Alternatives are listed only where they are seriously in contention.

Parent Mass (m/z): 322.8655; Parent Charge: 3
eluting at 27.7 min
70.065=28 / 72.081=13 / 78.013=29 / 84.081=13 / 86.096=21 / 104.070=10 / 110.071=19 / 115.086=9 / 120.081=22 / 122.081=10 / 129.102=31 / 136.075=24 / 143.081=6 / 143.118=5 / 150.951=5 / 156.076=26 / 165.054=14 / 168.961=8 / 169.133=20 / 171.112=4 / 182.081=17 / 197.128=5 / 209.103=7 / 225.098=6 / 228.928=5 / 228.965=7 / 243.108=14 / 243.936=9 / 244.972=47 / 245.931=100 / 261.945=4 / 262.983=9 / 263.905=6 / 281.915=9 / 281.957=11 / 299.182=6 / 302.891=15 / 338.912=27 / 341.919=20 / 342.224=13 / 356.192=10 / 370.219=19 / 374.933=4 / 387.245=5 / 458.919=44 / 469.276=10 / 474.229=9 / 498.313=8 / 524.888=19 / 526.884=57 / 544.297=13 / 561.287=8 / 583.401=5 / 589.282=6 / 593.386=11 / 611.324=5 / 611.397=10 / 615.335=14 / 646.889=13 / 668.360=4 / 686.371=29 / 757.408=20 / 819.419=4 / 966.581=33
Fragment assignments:
156.076: y1 +H
243.108: y2 +S
356.192: y3 +L
469.276: y4 +L
299.182: b3 +RAA
370.219: b4 +A
498.313: b5 +K
611.397: b6 +L
225.098: y2-H2O
593.386: b6-H2O
342.224: a4
583.401: a6
966.581: precursor
84.081: immonium K-NH3
86.096: immonium L/I
110.071: immonium H
Proposed sequence: RAAAKLLSH (99%)
PTMs: none
Elemental formula: C42H75N15O11
Monoisotopic mass: 965.5770 Da
Precursor mass error: -2.5 ppm
Intensity explained: 22%
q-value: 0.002
Protein's organism: Homo sapiens
Neutral mass: 965.575 Da
Order taken from the database: R1-A3

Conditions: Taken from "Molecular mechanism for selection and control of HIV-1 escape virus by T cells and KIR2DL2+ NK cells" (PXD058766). Species in the dataset: Homo sapiens and Human immunodeficiency virus 1. Experimental condition: strain: CD4.221-C*12:02; material: B lymphoblastoid cells; treatment: HIV-1 NL4-3 infection; genotype: virus wild type; time: 3 days post infection; extract: HLA class I peptides (W6/32 immunoprecipitation); fraction: even fraction pool. Enzyme field: none; sample not digested. Spectra from Q Exactive HF.